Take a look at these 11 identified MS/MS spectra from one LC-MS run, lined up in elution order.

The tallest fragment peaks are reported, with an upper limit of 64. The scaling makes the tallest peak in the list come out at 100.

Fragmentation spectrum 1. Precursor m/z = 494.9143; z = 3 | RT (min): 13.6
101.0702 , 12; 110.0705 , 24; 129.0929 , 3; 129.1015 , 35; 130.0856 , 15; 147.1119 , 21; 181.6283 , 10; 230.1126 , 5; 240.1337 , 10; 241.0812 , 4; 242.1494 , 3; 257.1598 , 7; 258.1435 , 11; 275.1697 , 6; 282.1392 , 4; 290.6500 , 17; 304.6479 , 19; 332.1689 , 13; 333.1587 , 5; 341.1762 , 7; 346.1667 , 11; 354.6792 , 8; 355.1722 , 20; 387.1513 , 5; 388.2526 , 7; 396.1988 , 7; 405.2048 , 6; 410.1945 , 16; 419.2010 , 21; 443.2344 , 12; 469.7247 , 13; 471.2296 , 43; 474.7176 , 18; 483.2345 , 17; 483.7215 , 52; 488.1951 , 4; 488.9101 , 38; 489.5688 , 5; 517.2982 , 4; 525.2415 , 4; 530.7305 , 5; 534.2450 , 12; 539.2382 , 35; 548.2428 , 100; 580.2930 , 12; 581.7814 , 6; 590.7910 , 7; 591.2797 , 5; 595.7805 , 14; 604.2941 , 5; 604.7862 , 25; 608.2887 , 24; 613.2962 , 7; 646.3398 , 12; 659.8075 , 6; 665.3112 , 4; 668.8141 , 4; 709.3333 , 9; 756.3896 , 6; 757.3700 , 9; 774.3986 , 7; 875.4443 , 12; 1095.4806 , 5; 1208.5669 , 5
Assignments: 147.1119 = y1, 275.1697 = y2, 388.2526 = y3, 517.2982 = y4, 646.3398 = y5, 774.3986 = y6, 875.4443 = y7, 471.2296 = b4, 608.2887 = b5, 304.6479 = b5(2+), 709.3333 = b6, 355.1722 = b6(2+), 419.2010 = b7(2+), 483.7215 = b8(2+), 1095.4806 = b9, 548.2428 = b9(2+), 1208.5669 = b10, 604.7862 = b10(2+), 668.8141 = b11(2+), 129.1015 = y1-18, 130.0856 = y1-17, 257.1598 = y2-18, 258.1435 = y2-17, 756.3896 = y6-18, 757.3700 = y6-17, 346.1667 = b6-18(2+), 410.1945 = b7-18(2+), 474.7176 = b8-18(2+), 539.2382 = b9-18(2+), 595.7805 = b10-18(2+), 659.8075 = b11-18(2+), 443.2344 = a4, 580.2930 = a5, 488.9101 = prec-18(3+), 230.1126 = int(TQ), 242.1494 = int(LQ), 387.1513 = int(QEE), 488.1951 = int(TQEE), 101.0702 = imm(Q), 110.0705 = imm(H)
Peptide matches:
* REGQHTQEELQK: 99%
Mods: none; Chemical formula: C60H99N21O23; Mass error: -0.8 ppm; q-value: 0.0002

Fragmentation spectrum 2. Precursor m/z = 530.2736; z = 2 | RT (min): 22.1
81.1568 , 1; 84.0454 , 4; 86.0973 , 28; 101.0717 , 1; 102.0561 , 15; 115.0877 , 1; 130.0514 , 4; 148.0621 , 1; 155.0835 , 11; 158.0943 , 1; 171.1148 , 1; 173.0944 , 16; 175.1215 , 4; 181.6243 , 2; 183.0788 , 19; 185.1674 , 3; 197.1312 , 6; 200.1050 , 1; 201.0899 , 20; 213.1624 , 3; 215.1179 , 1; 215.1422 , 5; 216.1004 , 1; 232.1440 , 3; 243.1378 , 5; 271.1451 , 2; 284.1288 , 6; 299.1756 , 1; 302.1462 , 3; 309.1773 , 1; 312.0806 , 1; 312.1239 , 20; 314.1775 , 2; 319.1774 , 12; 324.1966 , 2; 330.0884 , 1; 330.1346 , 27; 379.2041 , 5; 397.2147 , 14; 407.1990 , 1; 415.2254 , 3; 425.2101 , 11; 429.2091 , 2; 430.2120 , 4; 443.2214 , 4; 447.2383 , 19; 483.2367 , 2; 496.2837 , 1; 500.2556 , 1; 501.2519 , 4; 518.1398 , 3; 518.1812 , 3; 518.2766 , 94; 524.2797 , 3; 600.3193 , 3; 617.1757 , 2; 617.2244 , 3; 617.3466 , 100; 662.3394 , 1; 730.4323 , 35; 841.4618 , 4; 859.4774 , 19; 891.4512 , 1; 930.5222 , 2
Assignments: 175.1215 = y1, 232.1440 = y2, 319.1774 = y3, 447.2383 = y4, 518.2766 = y5, 617.3466 = y6, 309.1773 = y6(2+), 730.4323 = y7, 859.4774 = y8, 930.5222 = y9, 201.0899 = b2, 330.1346 = b3, 443.2214 = b4, 158.0943 = y1-17, 215.1179 = y2-17, 430.2120 = y4-17, 501.2519 = y5-17, 600.3193 = y6-17, 841.4618 = y8-18, 183.0788 = b2-18, 312.1239 = b3-18, 425.2101 = b4-18, 524.2797 = b5-18, 102.0561 = a1, 173.0944 = a2, 415.2254 = a4, 171.1148 = int(VA), 185.1674 = int(IV-28), 200.1050 = int(AQ), 213.1624 = int(IV), 215.1422 = int(EI-28), 216.1004 = int(QS), 243.1378 = int(EI), 299.1756 = int(VAQ), 314.1775 = int(AEI), 84.0454 = imm(E-18), 86.0973 = imm(L/I), 101.0717 = imm(Q)
Peptide matches:
* EAEIVAQSGR: 99%
Mods: none; Chemical formula: C43H74N14O17; Mass error: -2.8 ppm; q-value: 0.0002

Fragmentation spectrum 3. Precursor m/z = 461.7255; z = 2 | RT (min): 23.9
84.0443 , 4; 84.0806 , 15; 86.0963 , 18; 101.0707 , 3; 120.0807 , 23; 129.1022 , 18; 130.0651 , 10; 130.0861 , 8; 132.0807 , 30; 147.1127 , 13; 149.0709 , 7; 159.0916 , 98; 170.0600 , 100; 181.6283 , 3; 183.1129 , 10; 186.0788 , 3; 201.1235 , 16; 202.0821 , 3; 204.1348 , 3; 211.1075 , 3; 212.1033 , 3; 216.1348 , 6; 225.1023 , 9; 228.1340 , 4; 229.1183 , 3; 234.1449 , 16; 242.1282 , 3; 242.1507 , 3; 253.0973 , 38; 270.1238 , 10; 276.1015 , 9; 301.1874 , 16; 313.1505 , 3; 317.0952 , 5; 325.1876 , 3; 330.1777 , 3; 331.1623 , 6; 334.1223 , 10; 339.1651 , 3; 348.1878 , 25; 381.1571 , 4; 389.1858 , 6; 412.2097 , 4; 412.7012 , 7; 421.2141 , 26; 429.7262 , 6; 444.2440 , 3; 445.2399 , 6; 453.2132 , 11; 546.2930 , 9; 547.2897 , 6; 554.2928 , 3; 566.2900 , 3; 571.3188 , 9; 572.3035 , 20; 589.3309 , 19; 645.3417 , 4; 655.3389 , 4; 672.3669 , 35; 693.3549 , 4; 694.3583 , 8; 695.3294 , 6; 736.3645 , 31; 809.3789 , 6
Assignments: 147.1127 = y1, 234.1449 = y2, 348.1878 = y3, 589.3309 = y5, 736.3645 = y6, 334.1223 = b2, 129.1022 = y1-18, 130.0861 = y1-17, 216.1348 = y2-18, 330.1777 = y3-18, 331.1623 = y3-17, 444.2440 = y4-17, 571.3188 = y5-18, 572.3035 = y5-17, 672.3669 = y6-64, 270.1238 = b2-64, 429.7262 = prec-64(2+), 453.2132 = prec-17(2+), 389.1858 = int(M(ox)QL), 84.0443 = imm(Q-17), 84.0806 = imm(K-17), 86.0963 = imm(L/I), 101.0707 = imm(Q), 159.0916 = imm(W)
Peptide matches:
* WM(ox)QLNSK: 99%
Mods: oxidation on M2; Chemical formula: C40H63N11O12S; Mass error: -1.5 ppm; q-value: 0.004

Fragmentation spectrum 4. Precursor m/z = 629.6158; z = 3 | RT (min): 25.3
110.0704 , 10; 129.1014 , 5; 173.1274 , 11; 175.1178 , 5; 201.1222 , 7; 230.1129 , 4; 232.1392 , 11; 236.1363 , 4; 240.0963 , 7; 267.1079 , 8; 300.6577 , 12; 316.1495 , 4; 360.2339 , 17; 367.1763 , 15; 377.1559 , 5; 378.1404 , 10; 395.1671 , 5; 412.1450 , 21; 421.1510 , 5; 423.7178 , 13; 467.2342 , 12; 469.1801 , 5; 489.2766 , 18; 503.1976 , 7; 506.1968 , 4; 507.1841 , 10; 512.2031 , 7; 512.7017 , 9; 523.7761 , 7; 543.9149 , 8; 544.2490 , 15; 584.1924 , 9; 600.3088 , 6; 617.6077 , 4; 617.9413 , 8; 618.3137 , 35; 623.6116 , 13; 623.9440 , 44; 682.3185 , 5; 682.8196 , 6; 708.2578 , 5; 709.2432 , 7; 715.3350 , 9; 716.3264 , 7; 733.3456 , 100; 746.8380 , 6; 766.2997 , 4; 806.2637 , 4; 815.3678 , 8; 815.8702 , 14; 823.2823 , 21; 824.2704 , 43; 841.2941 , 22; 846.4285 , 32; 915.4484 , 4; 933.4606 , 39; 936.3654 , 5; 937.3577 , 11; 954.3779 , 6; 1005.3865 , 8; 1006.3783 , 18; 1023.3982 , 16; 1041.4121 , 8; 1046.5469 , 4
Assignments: 175.1178 = y1, 232.1392 = y2, 360.2339 = y3, 489.2766 = y4, 618.3137 = y5, 733.3456 = y6, 367.1763 = y6(2+), 846.4285 = y7, 423.7178 = y7(2+), 933.4606 = y8, 467.2342 = y8(2+), 1046.5469 = y9, 523.7761 = y9(2+), 682.3185 = y12(2+), 746.8380 = y13(2+), 815.3678 = y14(2+), 543.9149 = y14(3+), 395.1671 = b3, 841.2941 = b7, 421.1510 = b7(2+), 954.3779 = b8, 1041.4121 = b9, 236.1363 = y4-18(2+), 600.3088 = y5-18, 300.6577 = y5-18(2+), 715.3350 = y6-18, 915.4484 = y8-18, 240.0963 = b2-18, 377.1559 = b3-18, 378.1404 = b3-17, 506.1968 = b4-18, 507.1841 = b4-17, 708.2578 = b6-18, 709.2432 = b6-17, 823.2823 = b7-18, 824.2704 = b7-17, 412.1450 = b7-18(2+), 936.3654 = b8-18, 937.3577 = b8-17, 469.1801 = b8-17(2+), 1023.3982 = b9-18, 512.2031 = b9-18(2+), 230.1129 = a2, 623.6116 = prec-18(3+), 623.9440 = prec-17(3+), 173.1274 = int(LS-28), 201.1222 = int(LS), 267.1079 = int(EH), 316.1495 = int(DLS), 110.0704 = imm(H), 544.2490 = y14(3+) isotope, 682.8196 = y12(2+) isotope, 815.8702 = y14(2+) isotope
Peptide matches:
* QEHESDDLSIDEEKGR: 99%
Mods: none; Chemical formula: C75H119N23O34; Mass error: -1.8 ppm; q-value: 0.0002

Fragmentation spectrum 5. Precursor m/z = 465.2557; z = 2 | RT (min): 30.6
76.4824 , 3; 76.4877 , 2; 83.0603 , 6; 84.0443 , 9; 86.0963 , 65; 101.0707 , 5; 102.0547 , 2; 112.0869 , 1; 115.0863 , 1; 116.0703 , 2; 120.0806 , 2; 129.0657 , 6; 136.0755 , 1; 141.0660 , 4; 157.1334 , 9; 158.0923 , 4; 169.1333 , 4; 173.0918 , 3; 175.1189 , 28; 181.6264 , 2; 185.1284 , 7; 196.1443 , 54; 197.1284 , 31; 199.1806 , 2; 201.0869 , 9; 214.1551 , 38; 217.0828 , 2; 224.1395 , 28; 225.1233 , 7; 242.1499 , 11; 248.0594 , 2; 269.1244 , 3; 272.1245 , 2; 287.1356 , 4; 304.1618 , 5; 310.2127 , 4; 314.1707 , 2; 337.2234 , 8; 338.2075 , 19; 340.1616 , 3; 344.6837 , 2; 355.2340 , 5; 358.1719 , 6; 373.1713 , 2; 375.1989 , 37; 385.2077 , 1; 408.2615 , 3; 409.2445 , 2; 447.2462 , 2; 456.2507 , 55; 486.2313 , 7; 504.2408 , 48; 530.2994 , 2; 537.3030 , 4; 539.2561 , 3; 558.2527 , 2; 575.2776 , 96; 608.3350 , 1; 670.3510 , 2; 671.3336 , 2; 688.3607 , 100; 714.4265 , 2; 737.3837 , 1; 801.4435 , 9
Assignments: 175.1189 = y1, 304.1618 = y2, 375.1989 = y3, 504.2408 = y4, 575.2776 = y5, 688.3607 = y6, 344.6837 = y6(2+), 801.4435 = y7, 242.1499 = b2, 355.2340 = b3, 158.0923 = y1-17, 287.1356 = y2-17, 358.1719 = y3-17, 486.2313 = y4-18, 558.2527 = y5-17, 670.3510 = y6-18, 671.3336 = y6-17, 224.1395 = b2-18, 225.1233 = b2-17, 337.2234 = b3-18, 338.2075 = b3-17, 408.2615 = b4-18, 409.2445 = b4-17, 537.3030 = b5-18, 608.3350 = b6-18, 737.3837 = b7-18, 101.0707 = a1, 214.1551 = a2, 456.2507 = prec-18(2+), 157.1334 = int(LA-28), 173.0918 = int(AE-28), 185.1284 = int(LA), 201.0869 = int(AE), 272.1245 = int(AEA), 314.1707 = int(LAE), 385.2077 = int(LAEA), 84.0443 = imm(E-18), 86.0963 = imm(L/I), 102.0547 = imm(E), 112.0869 = imm(R-17)
Peptide matches:
* QLLAEAER: 99%
Mods: none; Chemical formula: C39H68N12O14; Mass error: -1.0 ppm; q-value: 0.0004

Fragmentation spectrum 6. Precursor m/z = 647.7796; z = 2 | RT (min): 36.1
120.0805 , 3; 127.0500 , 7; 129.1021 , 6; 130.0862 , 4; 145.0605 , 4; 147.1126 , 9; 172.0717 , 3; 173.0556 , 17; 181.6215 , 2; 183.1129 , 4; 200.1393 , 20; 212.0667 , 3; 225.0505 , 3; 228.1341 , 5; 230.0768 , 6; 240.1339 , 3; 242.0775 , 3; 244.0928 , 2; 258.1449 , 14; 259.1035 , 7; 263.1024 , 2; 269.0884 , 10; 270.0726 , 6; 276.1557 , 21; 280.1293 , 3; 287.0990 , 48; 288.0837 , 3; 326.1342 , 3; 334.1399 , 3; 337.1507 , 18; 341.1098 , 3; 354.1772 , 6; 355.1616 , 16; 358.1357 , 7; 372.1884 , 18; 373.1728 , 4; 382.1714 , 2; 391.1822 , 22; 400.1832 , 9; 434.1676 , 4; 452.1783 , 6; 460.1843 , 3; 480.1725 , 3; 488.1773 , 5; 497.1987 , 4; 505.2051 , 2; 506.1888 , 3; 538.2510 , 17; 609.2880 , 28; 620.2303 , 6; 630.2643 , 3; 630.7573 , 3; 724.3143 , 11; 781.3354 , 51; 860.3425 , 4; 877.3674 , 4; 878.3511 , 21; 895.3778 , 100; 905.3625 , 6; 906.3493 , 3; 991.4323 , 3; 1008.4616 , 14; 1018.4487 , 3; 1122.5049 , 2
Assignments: 147.1126 = y1, 276.1557 = y2, 391.1822 = y3, 538.2510 = y4, 609.2880 = y5, 724.3143 = y6, 781.3354 = y7, 895.3778 = y8, 1008.4616 = y9, 1122.5049 = y10, 173.0556 = b2, 287.0990 = b3, 400.1832 = b4, 129.1021 = y1-18, 130.0862 = y1-17, 258.1449 = y2-18, 373.1728 = y3-18, 877.3674 = y8-18, 878.3511 = y8-17, 991.4323 = y9-17, 269.0884 = b3-18, 270.0726 = b3-17, 382.1714 = b4-18, 497.1987 = b5-17, 145.0605 = a2, 259.1035 = a3, 372.1884 = a4, 172.0717 = int(NG), 200.1393 = int(NI-28), 228.1341 = int(NI), 230.0768 = int(DN), 244.0928 = int(GDA), 263.1024 = int(FD), 334.1399 = int(DAF), 358.1357 = int(NGDA), 120.0805 = imm(F)
Peptide matches:
* GDNINGDAFDEK: 99%
Mods: none; Chemical formula: C53H79N15O23; Mass error: -2.1 ppm; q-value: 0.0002

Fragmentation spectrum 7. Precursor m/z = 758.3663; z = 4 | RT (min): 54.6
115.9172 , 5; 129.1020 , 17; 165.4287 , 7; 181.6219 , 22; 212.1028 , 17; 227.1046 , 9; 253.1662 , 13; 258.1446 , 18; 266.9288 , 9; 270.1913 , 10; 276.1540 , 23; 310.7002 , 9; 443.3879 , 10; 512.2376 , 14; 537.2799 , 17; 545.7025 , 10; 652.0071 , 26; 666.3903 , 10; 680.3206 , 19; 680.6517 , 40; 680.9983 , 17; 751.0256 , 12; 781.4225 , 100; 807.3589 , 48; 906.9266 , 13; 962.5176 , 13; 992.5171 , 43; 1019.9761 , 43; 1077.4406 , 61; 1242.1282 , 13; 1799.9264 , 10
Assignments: 276.1540 = y2, 1077.4406 = y9, 807.3589 = y14(2+), 906.9266 = y16(2+), 1019.9761 = y18(2+), 680.3206 = y18(3+), 270.1913 = b2, 666.3903 = b6, 781.4225 = b7, 992.5171 = b9, 652.0071 = b18(3+), 129.1020 = y1-18, 258.1446 = y2-18, 253.1662 = b2-17, 212.1028 = int(PN), 227.1046 = int(PE), 512.2376 = int(PGEID), 537.2799 = int(PARPD), 680.6517 = y18(3+) isotope
Peptide matches:
* LRPGEIDPNPEAKPARPDPVDMDEDEK: 90%
Mods: none; Chemical formula: C128H204N36O47S; Mass error: -1.3 ppm; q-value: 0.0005

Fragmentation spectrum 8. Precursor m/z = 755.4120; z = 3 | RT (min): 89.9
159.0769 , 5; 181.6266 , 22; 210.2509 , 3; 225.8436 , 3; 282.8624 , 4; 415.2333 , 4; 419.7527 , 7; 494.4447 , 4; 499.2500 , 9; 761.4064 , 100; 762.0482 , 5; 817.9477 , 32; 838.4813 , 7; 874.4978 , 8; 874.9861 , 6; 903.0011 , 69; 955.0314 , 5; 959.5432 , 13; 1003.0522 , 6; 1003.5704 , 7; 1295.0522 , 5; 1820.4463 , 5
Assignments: 419.7527 = y7(2+), 761.4064 = y14(2+), 817.9477 = y15(2+), 874.4978 = y16(2+), 903.0011 = y17(2+), 959.5432 = y18(2+), 1003.0522 = y19(2+), 159.0769 = b2, 499.2500 = b6-18
Peptide matches:
* SATSLGLLPSPSISDRPEIPAR: 90%
Mods: none; Chemical formula: C98H166N28O33; Mass error: -1.3 ppm; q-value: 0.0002

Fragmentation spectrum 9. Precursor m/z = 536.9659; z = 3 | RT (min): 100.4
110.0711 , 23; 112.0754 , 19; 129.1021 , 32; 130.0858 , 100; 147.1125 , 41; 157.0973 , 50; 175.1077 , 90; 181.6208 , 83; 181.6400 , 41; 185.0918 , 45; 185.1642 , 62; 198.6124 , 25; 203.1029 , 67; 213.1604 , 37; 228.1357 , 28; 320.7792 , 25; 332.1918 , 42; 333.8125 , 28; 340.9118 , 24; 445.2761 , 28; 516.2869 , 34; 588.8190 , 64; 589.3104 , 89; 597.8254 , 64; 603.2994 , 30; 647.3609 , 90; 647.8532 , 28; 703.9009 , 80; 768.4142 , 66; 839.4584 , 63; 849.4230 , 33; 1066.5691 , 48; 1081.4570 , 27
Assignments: 147.1125 = y1, 332.1918 = y3, 445.2761 = y4, 768.4142 = y6, 839.4584 = y7, 1066.5691 = y9, 597.8254 = y10(2+), 647.3609 = y11(2+), 703.9009 = y12(2+), 203.1029 = b2, 129.1021 = y1-18, 130.0858 = y1-17, 589.3104 = y10-17(2+), 185.0918 = b2-18, 175.1077 = a2, 185.1642 = int(LV-28), 213.1604 = int(LV), 228.1357 = int(VQ), 110.0711 = imm(H)
Peptide matches:
* TTLVQNLAHWIGQK: 99%
Mods: none; Chemical formula: C73H117N21O20; Mass error: -1.6 ppm; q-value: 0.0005

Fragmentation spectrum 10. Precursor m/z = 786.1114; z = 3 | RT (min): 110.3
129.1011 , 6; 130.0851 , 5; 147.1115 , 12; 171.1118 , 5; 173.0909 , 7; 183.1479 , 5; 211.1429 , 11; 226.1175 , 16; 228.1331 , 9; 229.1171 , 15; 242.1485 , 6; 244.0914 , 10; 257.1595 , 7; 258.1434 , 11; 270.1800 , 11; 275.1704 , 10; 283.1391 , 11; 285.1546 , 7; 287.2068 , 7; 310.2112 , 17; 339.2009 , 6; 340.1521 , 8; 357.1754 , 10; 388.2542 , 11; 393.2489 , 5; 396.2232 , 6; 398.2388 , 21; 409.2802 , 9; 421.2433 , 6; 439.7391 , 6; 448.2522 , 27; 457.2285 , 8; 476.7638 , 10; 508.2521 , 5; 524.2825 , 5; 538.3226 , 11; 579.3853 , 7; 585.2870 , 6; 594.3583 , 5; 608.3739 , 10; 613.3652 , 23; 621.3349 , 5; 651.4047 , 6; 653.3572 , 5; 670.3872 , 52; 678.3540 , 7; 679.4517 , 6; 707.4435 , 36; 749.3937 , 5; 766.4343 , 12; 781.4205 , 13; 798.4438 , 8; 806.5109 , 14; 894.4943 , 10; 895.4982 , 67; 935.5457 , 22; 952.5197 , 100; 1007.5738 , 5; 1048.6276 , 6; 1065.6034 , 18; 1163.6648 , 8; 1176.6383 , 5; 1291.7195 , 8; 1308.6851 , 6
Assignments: 147.1115 = y1, 275.1704 = y2, 388.2542 = y3, 613.3652 = y5, 670.3872 = y6, 798.4438 = y7, 895.4982 = y8, 448.2522 = y8(2+), 952.5197 = y9, 476.7638 = y9(2+), 1065.6034 = y10, 1308.6851 = y12, 171.1118 = b2, 270.1800 = b3, 398.2388 = b4, 608.3739 = b6, 707.4435 = b7, 806.5109 = b8, 935.5457 = b9, 1048.6276 = b10, 1163.6648 = b11, 1291.7195 = b12, 129.1011 = y1-18, 130.0851 = y1-17, 257.1595 = y2-18, 258.1434 = y2-17, 653.3572 = y6-17, 781.4205 = y7-17, 439.7391 = y8-17(2+), 1176.6383 = y11-17, 679.4517 = a7, 183.1479 = int(PL-28), 211.1429 = int(PL), 226.1175 = int(QP), 228.1331 = int(VQ), 229.1171 = int(VE), 242.1485 = int(QL), 244.0914 = int(DQ), 283.1391 = int(GPQ), 285.1546 = int(GVQ), 310.2112 = int(PLV), 339.2009 = int(QPL), 357.1754 = int(LDQ), 396.2232 = int(QLGP), 409.2802 = int(PLVV), 457.2285 = int(VELD), 508.2521 = int(PQGPQ), 538.3226 = int(PLVVE), 621.3349 = int(PQGPQL), 651.4047 = int(PLVVEL)
Peptide matches:
* LGVQPLVVELDQLGPQGPQLQK: 99%
Mods: none; Chemical formula: C106H178N28O32; Mass error: -1.6 ppm; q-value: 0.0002

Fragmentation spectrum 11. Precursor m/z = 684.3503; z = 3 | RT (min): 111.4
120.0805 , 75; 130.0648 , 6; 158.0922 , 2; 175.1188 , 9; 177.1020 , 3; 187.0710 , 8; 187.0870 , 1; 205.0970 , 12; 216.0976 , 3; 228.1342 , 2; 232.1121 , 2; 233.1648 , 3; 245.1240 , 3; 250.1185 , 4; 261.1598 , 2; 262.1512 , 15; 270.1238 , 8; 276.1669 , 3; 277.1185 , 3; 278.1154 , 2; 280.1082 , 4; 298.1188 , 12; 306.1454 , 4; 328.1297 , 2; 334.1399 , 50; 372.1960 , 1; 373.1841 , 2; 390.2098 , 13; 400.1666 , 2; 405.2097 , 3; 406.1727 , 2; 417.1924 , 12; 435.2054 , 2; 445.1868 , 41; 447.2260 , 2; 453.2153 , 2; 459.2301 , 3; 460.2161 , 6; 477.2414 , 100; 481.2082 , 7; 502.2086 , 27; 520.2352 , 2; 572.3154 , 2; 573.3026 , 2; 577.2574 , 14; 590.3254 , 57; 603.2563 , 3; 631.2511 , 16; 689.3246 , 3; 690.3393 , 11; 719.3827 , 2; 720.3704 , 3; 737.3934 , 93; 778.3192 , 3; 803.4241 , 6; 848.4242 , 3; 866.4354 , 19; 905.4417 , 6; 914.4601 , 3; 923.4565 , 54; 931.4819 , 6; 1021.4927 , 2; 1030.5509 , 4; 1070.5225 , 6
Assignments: 175.1188 = y1, 276.1669 = y2, 405.2097 = y3, 520.2352 = y4, 577.2574 = y5, 690.3393 = y6, 803.4241 = y7, 931.4819 = y8, 1030.5509 = y9, 278.1154 = b2, 406.1727 = b3, 1021.4927 = b9, 158.0922 = y1-17, 914.4601 = y8-17, 689.3246 = b6-18, 250.1185 = a2
Peptide matches:
* NYQTTVSQVVQLLGDETR: 90%
Mods: none; Chemical formula: C87H143N25O32; Mass error: -2.0 ppm; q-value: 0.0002

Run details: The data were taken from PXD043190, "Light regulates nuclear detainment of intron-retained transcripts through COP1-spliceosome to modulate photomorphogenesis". The sample derives from Arabidopsis thaliana. Immunoprecipitation of tagged DCS proteins, on-bead Lys-C/trypsin digestion, StageTip cleanup; Easy-nLC 1200 with a 35 cm C18 column, 75 min gradient; Orbitrap Eclipse DDA with HCD fragmentation and ion-trap MS2. Sample details: genotype: DCS3 overexpression (HA tag); treatment: immunoprecipitation bait DCS3 (HA tag). Proteolysis: trypsin. Ion dissociation was performed by HCD.